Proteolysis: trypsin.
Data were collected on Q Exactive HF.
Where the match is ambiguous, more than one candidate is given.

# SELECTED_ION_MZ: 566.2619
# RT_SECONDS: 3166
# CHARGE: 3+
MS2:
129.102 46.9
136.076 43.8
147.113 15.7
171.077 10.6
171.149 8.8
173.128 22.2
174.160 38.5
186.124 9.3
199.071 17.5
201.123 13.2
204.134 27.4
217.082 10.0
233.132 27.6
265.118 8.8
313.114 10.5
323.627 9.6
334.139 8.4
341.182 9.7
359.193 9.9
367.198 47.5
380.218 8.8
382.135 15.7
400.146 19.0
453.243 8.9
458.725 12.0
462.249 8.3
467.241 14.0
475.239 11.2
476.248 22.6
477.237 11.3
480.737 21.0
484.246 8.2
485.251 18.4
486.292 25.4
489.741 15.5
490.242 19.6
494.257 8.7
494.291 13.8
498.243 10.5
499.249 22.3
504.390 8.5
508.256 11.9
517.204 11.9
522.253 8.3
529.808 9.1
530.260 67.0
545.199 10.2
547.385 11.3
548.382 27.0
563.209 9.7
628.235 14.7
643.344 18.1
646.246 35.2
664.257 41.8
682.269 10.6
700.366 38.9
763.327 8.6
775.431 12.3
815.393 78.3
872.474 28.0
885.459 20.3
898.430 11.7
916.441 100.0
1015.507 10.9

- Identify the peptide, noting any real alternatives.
  ESGGSYTVTN[+0.9840]GIYYGK
Estimated probability: 0.99
Not ruled out: n/a

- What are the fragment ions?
  129.102: y1-H2O
136.076: Y immonium
147.113: y1
173.128: internal-TV-CO
186.124: y2-H2O
199.071: b2-H2O
201.123: internal-TV
204.134: y2
217.082: b2
265.118: internal-YT
313.114: b4-H2O
367.198: y3
400.146: b5-H2O
458.725: y8^2
499.249: y9-H2O^2
508.256: y9^2
530.260: y4
563.209: b6-H2O
643.344: y5
664.257: b7-H2O
682.269: b7
700.366: y6
763.327: b8-H2O
815.393: y7
898.430: y8-H2O
916.441: y8
1015.507: y9